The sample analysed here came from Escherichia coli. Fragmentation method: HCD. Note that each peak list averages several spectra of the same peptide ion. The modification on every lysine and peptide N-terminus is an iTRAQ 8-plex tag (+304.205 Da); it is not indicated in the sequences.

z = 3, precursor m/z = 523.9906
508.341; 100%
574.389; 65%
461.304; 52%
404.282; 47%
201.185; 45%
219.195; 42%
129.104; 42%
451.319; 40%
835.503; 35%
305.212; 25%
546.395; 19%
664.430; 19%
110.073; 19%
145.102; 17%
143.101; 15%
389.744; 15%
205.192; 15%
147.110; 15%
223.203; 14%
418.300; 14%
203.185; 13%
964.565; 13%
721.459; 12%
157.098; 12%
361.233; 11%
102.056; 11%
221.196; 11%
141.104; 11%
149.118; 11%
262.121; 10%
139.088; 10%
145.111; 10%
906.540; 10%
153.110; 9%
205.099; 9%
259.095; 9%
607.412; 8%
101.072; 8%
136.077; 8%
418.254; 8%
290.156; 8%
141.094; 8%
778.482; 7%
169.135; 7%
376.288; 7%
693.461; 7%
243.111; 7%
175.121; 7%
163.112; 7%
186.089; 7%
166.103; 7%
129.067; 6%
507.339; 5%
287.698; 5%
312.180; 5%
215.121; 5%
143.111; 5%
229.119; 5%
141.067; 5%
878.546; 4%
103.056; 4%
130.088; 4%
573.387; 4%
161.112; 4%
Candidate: VGLFGGAGVGK
Posterior probability: 99%
Elemental formula: C58[13C]14H120N18[15N]2O18 | Calculated monoisotopic mass: 1568.9500 Da | From protein: ATP synthase subunit beta (atpD, P0ABB4) | Position in protein: 146-156 | Order taken from the database: none
Peak assignments:
451.319 y1
508.341 y2
607.412 y3
664.430 y4
404.282 b1
461.304 b2
574.389 b3
721.459 b4
778.482 b5
835.503 b6
906.540 b7
376.288 a1
546.395 a3
693.461 a4
878.546 a7
101.072 internal GA-28
129.067 internal GA
129.104 internal GV-28
157.098 internal GV
186.089 internal GGA
205.099 internal FG
243.111 internal GGAG
262.121 internal FGG
305.212 whole tag